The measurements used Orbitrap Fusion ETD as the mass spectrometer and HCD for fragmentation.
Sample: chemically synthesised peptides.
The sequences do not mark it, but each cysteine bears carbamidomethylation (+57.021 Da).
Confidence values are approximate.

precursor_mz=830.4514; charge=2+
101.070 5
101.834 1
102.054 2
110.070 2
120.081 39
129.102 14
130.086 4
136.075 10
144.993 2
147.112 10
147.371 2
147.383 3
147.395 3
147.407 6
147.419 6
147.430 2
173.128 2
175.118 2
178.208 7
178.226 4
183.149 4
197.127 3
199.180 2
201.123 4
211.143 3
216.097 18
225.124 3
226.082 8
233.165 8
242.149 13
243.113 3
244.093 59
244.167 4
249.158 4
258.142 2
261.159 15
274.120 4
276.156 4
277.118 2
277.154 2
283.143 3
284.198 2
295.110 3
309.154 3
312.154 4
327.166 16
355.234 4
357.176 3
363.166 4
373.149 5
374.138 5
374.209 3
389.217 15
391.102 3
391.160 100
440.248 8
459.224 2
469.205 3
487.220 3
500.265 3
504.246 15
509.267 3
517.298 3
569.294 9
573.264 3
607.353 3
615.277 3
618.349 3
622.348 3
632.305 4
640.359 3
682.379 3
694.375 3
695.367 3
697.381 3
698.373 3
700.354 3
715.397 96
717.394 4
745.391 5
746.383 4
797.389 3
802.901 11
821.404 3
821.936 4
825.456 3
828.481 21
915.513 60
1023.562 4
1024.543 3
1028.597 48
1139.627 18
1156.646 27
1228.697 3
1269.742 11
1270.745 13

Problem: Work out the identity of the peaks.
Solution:
y1 +K	147.11
y2 +E	276.16
y4 +QL	517.30
y5 +T	618.35
y6 +P	715.40
y7 +L	828.48
y8 +S	915.51
y9 +L	1028.60
y10 +Q	1156.65
y11 +L	1269.74
b2 +NE	244.09
b3 +F	391.16
b4 +L	504.25
b5 +Q	632.31
b6 +L	745.39
y1-H2O	129.10
y1-NH3	130.09
y2-H2O	258.14
y4-NH3	500.27
y6-H2O	697.38
y6-NH3	698.37
y10-NH3	1139.63
b2-H2O	226.08
b3-H2O	373.15
b3-NH3	374.14
b4-NH3	487.22
b5-NH3	615.28
b9-H2O	1024.54
a2	216.10
a3	363.17
a6	717.39
precursor-NH3^2+	821.94
internal LS-CO	173.13
internal LP-CO	183.15
internal LS	201.12
internal LP	211.14
internal FL-CO	233.17
internal LQ	242.15
internal FL	261.16
internal EF	277.12
internal PTQ-H2O	309.15
internal PTQ	327.17
internal LQL	355.23
internal FLQ	389.22
internal LPTQ	440.25
internal PTQLE	569.29
Q immonium	101.07
E immonium	102.05
F immonium	120.08
b6 isotope	746.38
y11 isotope	1270.75

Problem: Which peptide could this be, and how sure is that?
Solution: NEFLQLSLPTQLEK - 99%

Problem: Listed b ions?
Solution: b2, b3, b4, b5 and b6.

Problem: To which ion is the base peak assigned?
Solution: mz=391.160; ion=b3; description=the first 3 residues (NEF), charge 1+